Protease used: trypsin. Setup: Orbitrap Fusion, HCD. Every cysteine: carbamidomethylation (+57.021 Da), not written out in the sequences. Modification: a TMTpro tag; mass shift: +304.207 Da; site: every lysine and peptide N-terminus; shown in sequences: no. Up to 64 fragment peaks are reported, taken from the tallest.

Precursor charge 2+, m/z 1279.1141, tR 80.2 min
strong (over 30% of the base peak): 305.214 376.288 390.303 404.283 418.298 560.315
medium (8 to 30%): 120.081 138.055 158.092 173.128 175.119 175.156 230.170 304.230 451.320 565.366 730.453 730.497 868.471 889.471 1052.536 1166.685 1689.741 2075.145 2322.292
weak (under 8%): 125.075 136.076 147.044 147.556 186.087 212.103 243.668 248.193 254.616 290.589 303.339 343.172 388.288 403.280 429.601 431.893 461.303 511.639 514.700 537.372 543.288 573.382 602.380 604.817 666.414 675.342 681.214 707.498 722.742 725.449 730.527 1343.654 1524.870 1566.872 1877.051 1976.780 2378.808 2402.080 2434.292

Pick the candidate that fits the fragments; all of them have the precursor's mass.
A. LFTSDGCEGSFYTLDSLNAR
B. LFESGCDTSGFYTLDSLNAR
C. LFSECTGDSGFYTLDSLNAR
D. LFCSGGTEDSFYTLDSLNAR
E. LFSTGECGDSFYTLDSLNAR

Select A (LFTSDGCEGSFYTLDSLNAR).

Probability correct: 0.99
What each peak is:
  120.081 imm(F)
  136.076 imm(Y)
  158.092 y_1-NH3
  175.119 y_1
  186.087 internal-NA
  305.214 whole tag
  343.172 y_3-NH3
  390.303 a_1
  418.298 b_1
  537.372 a_2
  543.288 y_5-NH3
  560.315 y_5
  565.366 b_2
  666.414 b_3
  675.342 y_6
  868.471 b_5
  889.471 y_8
  1052.536 y_9
  1343.654 y_12
  1689.741 y_15